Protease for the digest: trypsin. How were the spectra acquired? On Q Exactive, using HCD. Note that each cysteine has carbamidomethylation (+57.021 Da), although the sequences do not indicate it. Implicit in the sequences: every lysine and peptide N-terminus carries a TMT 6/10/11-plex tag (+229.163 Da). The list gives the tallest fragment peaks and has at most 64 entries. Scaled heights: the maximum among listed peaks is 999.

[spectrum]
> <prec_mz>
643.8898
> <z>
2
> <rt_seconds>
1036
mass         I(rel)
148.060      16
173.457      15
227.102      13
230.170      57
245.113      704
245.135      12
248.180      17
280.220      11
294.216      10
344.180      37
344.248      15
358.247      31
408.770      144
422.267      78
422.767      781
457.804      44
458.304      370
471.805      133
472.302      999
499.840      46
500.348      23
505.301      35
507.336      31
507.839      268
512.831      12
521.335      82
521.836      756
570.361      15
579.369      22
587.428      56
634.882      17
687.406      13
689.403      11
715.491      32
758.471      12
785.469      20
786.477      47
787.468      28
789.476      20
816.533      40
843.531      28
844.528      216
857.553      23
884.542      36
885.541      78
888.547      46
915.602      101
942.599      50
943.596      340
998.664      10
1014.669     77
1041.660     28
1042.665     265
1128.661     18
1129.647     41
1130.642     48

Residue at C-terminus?
Glutamate [E].

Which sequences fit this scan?
KQEVVPE
Confidence in the match: firm, 99%

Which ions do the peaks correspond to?
y1+ 148.060
y2+ 245.113
y3+ 344.180
b1+ 587.428
b2+ 715.491
b3+ 844.528
b4+ 943.596
b4++ 472.302
b5+ 1042.665
b5++ 521.836
b6++ 570.361
y2-H2O+ 227.102
b5-H2O++ 512.831
a3+ 816.533
a4+ 915.602
a5+ 1014.669
p-H2O++ 634.882
cleaved tag 230.170

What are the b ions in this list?
b1, b2, b3, b4, b5 and b6.

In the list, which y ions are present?
y1, y2 and y3.

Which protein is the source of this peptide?
Protein DETOXIFICATION 40 (DTX40, Q9LVD9), residues 500 to 506 (other genes whose proteins hold it: 3).

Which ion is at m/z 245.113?
mz=245.113; ion=y2+; description=the last 2 residues (PE), charge 1+